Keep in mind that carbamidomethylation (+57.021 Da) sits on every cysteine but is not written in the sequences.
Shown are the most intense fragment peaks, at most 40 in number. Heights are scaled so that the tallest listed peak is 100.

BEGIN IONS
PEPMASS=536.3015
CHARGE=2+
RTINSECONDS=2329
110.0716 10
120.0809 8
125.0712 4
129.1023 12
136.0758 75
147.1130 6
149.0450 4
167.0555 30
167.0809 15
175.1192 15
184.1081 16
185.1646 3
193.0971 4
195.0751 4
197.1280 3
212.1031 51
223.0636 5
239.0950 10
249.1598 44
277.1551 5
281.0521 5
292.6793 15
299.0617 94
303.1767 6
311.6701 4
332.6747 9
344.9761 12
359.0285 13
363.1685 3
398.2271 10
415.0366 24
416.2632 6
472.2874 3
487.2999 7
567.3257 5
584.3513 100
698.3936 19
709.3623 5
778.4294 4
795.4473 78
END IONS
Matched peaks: 175.12: y1 +R, 303.18: y2 +Q, 416.26: y3 +L, 487.30: y4 +A, 584.35: y5 +P, 292.68: y5++, 698.39: y6 +N, 795.45: y7 +P, 398.23: y7++, 277.16: b2 +YL, 567.33: y5-NH3, 249.16: a2, 184.11: internal PN-CO, 212.10: internal PN, 136.08: immonium Y
Hits: {"YLPNPALQR": "99%"}
Precursor mass error: +1.1 ppm; Intensity explained: 61%; Bonds covered: 7 of 8; Species: Homo sapiens

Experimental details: The material is from Homo sapiens. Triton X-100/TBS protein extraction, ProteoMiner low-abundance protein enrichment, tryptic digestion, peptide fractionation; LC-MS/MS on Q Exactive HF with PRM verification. Sample conditions: material: liver tissue; method: LC-MS/MS, Q Exactive HF. The protease here was trypsin. Precursor fragmentation: HCD.